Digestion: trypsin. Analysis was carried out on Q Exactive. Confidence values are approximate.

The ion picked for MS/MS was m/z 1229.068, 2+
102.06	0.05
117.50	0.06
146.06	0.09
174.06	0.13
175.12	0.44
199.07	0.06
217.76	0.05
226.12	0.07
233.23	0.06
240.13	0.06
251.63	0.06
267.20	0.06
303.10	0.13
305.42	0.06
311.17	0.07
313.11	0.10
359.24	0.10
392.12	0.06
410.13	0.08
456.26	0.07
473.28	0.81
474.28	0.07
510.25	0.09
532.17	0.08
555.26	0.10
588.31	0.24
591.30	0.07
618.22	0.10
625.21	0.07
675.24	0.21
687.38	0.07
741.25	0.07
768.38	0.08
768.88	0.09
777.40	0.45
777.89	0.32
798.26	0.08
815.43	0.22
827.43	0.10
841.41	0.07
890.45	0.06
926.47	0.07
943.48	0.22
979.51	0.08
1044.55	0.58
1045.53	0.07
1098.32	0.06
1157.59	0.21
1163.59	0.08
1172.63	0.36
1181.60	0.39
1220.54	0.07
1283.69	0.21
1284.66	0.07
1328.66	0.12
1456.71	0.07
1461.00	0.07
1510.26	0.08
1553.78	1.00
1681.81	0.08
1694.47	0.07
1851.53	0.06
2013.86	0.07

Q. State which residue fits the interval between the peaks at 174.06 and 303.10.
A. The residue matching the gap of 129.04 is glutamate (E), residue mass 129.04.

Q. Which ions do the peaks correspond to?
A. y1 +R 175.12, y3 +AI 359.24, y4 +N 473.28, y5 +D 588.31, y6 +V 687.38, y7 +Q 815.43, y8 +Q 943.48, y9 +T 1044.55, y10 +H 1181.60, y11 +F 1328.66, y13 +GA 1456.71, y14 +P 1553.78, y14++ 777.40, b1 +[+42.0106]-M 174.06, b2 +E 303.10, b5 +SNN 618.22, b6 +G 675.24, y4-NH3 456.26, y8-NH3 926.47, y10-H2O 1163.59, y14-H2O++ 768.38, y14-NH3++ 768.88, a1 146.06, precursor-NH3++ 1220.54, int. GAP 226.12, imm(E) 102.06

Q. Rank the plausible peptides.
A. [+42.0106]-MESNNGTGAPGAFHTQQVDNAIR [99%]

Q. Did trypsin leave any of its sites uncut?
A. Zero.

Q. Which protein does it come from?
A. Serine/threonine-protein phosphatase 2B catalytic subunit (cna-1, Q05681), residues 1 to 23; the same sequence is also encoded elsewhere (other genes: 1).